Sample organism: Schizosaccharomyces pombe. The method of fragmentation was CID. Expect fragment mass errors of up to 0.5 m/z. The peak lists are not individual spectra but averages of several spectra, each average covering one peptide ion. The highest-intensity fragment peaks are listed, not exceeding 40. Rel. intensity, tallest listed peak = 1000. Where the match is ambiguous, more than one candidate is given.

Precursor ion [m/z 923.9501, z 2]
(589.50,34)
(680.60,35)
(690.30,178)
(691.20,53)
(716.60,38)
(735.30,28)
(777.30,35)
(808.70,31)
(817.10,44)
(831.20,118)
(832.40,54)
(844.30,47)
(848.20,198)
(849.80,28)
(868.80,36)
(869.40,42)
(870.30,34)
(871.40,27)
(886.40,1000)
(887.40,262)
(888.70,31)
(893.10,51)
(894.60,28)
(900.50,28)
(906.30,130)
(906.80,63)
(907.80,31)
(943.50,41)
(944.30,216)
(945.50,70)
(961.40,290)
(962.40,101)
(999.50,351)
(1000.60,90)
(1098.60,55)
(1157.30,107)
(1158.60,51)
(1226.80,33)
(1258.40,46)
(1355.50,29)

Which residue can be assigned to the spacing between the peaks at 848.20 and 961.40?
The spacing of 113.20 matches leucine or isoleucine (L/I), whose residue mass is 113.08.

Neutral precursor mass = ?
1845.886 Da. Working: subtract the proton mass 1.00728 from the m/z, then multiply by 2.

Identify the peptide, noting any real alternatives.
DVYNEQVLPVTNNEGR
Est. probability: 99%

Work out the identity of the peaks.
690.30 y6 | 886.40 y8 | 999.50 y9 | 1098.60 y10 | 735.30 y13(2+) | 848.20 b7 | 961.40 b8 | 869.40 y8-NH3 | 831.20 b7-NH3 | 943.50 b8-H2O | 944.30 b8-NH3 | 691.20 y6+i | 887.40 y8+i | 962.40 b8+i | 1000.60 y9+i

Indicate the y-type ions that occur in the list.
y6, y8, y9, y10 and y13.

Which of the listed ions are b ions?
b7 and b8.